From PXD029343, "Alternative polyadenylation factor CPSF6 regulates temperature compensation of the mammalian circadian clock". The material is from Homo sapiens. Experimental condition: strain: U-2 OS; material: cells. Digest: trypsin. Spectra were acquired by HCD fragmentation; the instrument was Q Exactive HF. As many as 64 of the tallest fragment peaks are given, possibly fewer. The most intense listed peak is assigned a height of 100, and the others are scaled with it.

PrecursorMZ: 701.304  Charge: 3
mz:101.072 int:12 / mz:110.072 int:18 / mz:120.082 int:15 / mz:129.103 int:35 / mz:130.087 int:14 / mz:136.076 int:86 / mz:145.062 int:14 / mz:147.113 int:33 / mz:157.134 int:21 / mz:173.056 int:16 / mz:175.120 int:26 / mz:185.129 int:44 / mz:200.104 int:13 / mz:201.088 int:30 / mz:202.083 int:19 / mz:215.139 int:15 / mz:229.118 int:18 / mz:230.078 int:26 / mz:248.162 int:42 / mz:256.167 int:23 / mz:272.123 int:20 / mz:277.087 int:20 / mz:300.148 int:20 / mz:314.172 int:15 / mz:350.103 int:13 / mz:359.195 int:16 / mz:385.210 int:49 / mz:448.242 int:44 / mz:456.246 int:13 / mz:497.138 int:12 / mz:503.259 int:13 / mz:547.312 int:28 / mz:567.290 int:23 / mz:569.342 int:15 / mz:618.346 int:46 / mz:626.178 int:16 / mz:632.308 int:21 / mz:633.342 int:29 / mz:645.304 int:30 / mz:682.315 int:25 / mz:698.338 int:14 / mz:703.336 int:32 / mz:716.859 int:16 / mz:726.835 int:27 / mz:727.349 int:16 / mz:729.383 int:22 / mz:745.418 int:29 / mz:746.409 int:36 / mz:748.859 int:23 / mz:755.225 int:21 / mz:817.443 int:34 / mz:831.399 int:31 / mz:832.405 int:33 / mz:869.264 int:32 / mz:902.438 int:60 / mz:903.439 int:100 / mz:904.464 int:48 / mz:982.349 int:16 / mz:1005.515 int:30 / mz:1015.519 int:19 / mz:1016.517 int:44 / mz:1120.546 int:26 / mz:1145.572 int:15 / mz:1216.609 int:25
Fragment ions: 904.464: y9, 618.346: y6, 448.242: y4, 248.162: y2, 746.409: y7, 129.103: y1-H2O, 817.443: y8, 147.113: y1, 869.264: b7, 1005.515: y10, 547.312: y5, 1120.546: y11, 1216.609: y12-NH3, 729.383: y7-NH3, 755.225: b6, 982.349: b8, 626.178: b5, 359.195: y3-H2O, 130.087: y1-NH3, 350.103: b3, 503.259: y10++, 101.072: Imm-Q, 497.138: b4
Candidate peptides:
#1 SDM[+15.9949]M[+15.9949]EENIDTSAQAVAETK: near certain
Modified residues: oxidation on M3 and oxidation on M4; Formula: C82H136N22O38S2; Monoisotopic mass: 2100.8827 Da; Intensity explained: 35%; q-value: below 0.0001; Species: Homo sapiens
Probable second peptide in the scan: IAAEIAQAEEQAR (2+, m/z 700.37): 175.120: y1, 185.129: b2, 256.167: b3, 385.210: b4, 703.336: y6, 831.399: y7, 902.438: y8, 1015.519: y9